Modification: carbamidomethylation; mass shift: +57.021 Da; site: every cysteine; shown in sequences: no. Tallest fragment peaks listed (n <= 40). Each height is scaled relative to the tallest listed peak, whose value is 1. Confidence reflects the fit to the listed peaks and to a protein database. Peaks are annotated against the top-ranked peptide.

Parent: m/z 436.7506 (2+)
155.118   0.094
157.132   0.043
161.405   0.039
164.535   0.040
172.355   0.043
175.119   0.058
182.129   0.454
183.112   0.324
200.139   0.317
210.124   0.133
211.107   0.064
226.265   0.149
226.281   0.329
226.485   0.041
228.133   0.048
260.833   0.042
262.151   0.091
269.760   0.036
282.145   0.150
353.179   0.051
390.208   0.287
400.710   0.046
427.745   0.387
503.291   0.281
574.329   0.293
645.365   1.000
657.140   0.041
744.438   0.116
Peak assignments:
y1+: 175.119
a2+: 200.139
b2-H2O+: 210.124
b2-NH3+: 211.107
b2+: 228.133
y2+: 262.151
b3-NH3+: 282.145
b4-NH3+: 353.179
y3+: 390.208
p-H2O++: 427.745
y4+: 503.291
y5+: 574.329
y6+: 645.365
y7+: 744.438
Possible peptides:
1. QVAALQSR (confidence 99%)
Chemical formula: C36H65N13O12
Matched intensity: 66%
Bond coverage: 7 of 7
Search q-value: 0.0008
Protein: Kinesin motor domain-containing protein (CHLRE_13g588600v5, A0A2K3D0X3)
Residues: 526-533
Observed mass: 871.487 Da
Order taken from the database: none

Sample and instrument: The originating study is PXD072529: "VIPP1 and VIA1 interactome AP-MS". Species in the dataset: Synechocystis sp. PCC 6803 and Chlamydomonas reinhardtii. Experimental condition: extract: co-immunoprecipitation eluate, in-gel trypsin digest. Digestion was done with trypsin. These are HCD spectra.